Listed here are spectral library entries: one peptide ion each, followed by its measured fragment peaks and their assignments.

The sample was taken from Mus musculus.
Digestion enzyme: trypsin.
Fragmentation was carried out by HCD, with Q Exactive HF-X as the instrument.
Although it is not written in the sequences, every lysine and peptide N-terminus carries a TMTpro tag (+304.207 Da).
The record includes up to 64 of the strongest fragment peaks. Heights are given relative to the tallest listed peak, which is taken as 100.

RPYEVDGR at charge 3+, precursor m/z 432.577
110.072,10|112.088,11 [R-NH3 immonium]|113.072,3|114.056,2|115.053,2
115.087,8|116.072,4|119.050,3|136.076,21 [Y immonium]|144.079,4
147.114,3|150.092,5|157.109,2 [y_1-H2O]|158.093,12 [y_1-NH3]|172.109,3
173.093,3|175.120,14 [y_1]|186.125,3|212.030,3|215.115,8 [y_2-NH3]
231.166,5 [b_1++]|232.142,100 [y_2]|233.130,8 [internal-PY-CO]|261.125,5 [internal-PY]|271.179,4 [b_2-NH3++]
282.158,2|283.155,5|299.184,4|300.181,9|305.222,2
328.177,3|330.143,3 [y_3-NH3]|338.714,3|347.169,5 [y_3]|390.168,6 [internal-PYE]
411.749,4|418.203,2 [y_7++]|419.302,2|425.746,6 [b_4++]|444.297,17
446.238,10 [y_4]|496.802,3|532.794,16 [b_6++]|557.271,4 [y_5-H2O]|558.779,3
559.277,7|561.305,2 [b_7++]|567.292,13|567.791,37|570.311,3
575.282,10 [y_5]|581.788,5|604.265,3 [internal-PYEVD]|689.343,5|704.414,4 [b_3-NH3]
738.346,7 [y_6]|831.454,4|835.399,35 [y_7]|886.411,3|902.442,10
903.439,21|931.433,3|977.483,2|978.472,3
Reliability: almost certain, 99%

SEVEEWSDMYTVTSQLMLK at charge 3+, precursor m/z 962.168
110.072,10|120.082,8|136.077,25 [Y immonium]|159.093,60 [W immonium]|173.130,7 [internal-TV-CO]
175.120,5|187.088,8|197.130,4|201.125,13 [internal-TV]|204.132,4
216.099,6 [internal-SQ]|233.189,6|234.185,5|247.109,7 [internal-YT-H2O]|265.119,4 [internal-YT]
298.121,4|302.330,26|305.223,4|317.147,4 [internal-TSQ]|371.138,8 [internal-WSD-H2O]
378.149,7|389.148,9 [internal-WSD]|395.305,4|430.232,6 [internal-TSQL]|439.730,8
450.322,4|451.328,56 [y_1]|500.179,4|521.296,8 [b_2]|532.770,24
564.412,44 [y_2]|576.287,6|620.365,21 [b_3]|624.796,6|633.802,7
695.452,42 [y_3]|699.318,4|710.025,6|749.408,29 [b_4]|807.538,4
808.536,21 [y_4]|857.909,4|878.452,100 [b_5]|931.432,5|936.597,7 [y_5]
956.174,4 [precursor-H2O+++]|1022.505,4|1023.627,10 [y_6]|1036.537,8 [a_6]|1041.530,4
1064.532,24 [b_6]|1124.672,14 [y_7]|1151.561,9 [b_7]|1248.582,6 [b_8-H2O]|1265.591,4
1266.593,48 [b_8]|1397.633,19 [b_9]|1413.608,5|1560.690,6 [b_10]|1643.724,4 [b_11-H2O]
1692.618,4|1740.033,5|1862.132,4|2628.036,4
Reliability: almost certain, 99%